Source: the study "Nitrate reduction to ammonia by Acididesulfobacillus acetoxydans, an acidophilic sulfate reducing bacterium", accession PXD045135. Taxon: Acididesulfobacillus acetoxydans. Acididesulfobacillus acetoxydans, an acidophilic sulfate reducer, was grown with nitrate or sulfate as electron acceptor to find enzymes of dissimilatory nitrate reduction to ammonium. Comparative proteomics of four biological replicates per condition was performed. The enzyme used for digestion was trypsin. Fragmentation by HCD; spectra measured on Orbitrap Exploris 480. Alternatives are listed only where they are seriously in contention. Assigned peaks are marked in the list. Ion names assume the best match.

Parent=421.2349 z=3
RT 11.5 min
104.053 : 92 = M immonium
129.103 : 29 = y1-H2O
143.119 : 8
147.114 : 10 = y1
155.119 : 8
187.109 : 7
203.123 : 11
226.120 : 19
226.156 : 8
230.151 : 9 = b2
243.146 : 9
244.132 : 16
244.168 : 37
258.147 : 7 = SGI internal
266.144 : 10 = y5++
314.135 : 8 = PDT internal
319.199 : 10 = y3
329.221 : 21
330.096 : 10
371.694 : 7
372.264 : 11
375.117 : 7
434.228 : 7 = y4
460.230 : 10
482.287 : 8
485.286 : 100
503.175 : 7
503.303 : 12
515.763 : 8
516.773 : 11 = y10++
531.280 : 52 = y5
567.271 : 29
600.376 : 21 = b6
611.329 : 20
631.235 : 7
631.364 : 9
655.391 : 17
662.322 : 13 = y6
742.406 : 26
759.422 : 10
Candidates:
- TKSGIIMPDTAK (prob. 0.99)
Modifications: none
Molecular formula: C54H96N14O18S
Intensity explained: 39%
Cleavages seen: 6 of 11
Protein's organism: Acididesulfobacillus acetoxydans
Order not shown by the fragments: T1-K2, S3-I6, T10-A11